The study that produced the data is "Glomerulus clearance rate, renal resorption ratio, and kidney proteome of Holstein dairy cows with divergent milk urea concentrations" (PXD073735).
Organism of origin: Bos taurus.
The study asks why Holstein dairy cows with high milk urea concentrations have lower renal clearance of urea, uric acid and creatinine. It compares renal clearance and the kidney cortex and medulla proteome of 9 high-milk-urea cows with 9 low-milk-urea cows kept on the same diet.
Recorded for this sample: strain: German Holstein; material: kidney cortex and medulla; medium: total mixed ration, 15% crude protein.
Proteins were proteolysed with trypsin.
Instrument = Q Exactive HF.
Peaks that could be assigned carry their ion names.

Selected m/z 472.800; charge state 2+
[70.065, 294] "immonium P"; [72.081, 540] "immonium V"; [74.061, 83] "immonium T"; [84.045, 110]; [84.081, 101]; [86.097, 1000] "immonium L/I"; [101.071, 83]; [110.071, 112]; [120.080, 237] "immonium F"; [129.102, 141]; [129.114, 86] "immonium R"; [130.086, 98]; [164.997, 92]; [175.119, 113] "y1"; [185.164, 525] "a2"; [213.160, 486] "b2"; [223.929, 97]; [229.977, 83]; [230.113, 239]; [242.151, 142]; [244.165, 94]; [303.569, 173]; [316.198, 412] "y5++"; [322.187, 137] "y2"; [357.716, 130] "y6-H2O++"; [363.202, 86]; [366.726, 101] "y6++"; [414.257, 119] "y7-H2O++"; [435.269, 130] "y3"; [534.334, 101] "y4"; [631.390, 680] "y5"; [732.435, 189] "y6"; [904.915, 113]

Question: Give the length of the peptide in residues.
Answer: It has 8 residues.

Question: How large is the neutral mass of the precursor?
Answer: 943.585 Da, the result of (m/z minus 1.00728) times 2.

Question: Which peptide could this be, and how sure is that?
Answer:
  VLTPVIFR, probability 0.99

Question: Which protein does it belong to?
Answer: Small ribosomal subunit protein mS22 (MRPS22, P82649), residues 203 to 210.